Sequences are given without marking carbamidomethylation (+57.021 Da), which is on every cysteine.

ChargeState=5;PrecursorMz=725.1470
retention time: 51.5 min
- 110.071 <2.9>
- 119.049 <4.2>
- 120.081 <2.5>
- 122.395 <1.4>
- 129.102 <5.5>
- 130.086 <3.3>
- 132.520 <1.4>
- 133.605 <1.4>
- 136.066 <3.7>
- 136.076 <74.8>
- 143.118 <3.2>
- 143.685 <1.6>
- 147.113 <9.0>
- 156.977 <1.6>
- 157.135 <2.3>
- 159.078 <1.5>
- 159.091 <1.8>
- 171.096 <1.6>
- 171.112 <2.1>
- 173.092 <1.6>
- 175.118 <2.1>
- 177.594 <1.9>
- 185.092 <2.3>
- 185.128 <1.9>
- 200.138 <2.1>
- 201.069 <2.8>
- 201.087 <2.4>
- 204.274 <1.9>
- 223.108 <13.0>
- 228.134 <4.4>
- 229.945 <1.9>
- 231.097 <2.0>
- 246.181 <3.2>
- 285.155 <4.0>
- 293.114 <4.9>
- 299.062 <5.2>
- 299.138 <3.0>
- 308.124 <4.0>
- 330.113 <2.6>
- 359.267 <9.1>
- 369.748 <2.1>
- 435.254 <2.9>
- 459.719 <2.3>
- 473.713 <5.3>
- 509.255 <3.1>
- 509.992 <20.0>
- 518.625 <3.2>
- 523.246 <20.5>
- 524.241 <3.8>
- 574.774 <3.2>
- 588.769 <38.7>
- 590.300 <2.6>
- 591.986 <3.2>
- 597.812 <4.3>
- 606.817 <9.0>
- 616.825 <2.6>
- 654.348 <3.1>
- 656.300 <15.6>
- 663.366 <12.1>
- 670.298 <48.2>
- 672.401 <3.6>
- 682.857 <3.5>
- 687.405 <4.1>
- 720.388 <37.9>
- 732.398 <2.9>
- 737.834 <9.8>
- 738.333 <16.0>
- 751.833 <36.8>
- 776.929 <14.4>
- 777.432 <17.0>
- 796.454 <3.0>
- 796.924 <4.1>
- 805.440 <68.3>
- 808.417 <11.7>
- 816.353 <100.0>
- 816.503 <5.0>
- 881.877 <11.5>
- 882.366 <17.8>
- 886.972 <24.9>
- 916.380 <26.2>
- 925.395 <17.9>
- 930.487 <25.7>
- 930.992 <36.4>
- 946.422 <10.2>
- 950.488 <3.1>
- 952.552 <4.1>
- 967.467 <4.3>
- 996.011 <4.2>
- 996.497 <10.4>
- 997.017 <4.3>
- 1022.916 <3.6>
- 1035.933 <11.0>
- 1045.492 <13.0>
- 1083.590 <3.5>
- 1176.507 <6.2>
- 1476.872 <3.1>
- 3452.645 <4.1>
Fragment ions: 110.07: Imm-H, 129.10: y(1)-H2O, 130.09: y(1)-NH3, 136.08: Imm-Y, 143.12: internal-GL-CO, 147.11: y(1), 171.11: internal-GL, 173.09: internal-AE-CO, 200.14: internal-LN-CO, 201.09: internal-AE, 228.13: internal-LN, 231.10: b(2), 246.18: y(2), 285.16: internal-GLN, 293.11: internal-YE, 308.12: internal-SYG, 359.27: y(3), 473.71: b(7)^2, 523.25: b(8)^2, 588.77: b(9)^2, 597.81: y(10)-H2O^2, 606.82: y(10)^2, 663.37: y(11)^2, 670.30: b(10)^2, 687.41: y(6), 720.39: y(12)^2, 751.83: b(11)^2, 776.93: y(13)^2, 777.43: y(13)^2 M+1, 796.92: y(14)-NH3^2, 805.44: y(14)^2, 816.35: b(12)^2, 881.88: b(13)^2, 886.97: y(15)^2, 916.38: b(14)-H2O^2, 925.40: b(14)^2, 930.49: y(16)^2, 930.99: y(16)^2 M+1, 946.42: b(7), 952.55: y(8), 996.01: y(17)^2, 1045.49: b(8), 1083.59: y(9)
Best match: TEMQRHYVMYYEMSYGLNIEMHKQAEIVK
Conf.: 0.99
Competing matches: -
Modified residues: none
Observed mass: 3620.699 Da

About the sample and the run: The material is from Homo sapiens. Cleaved with trypsin. Fragmentation method: HCD.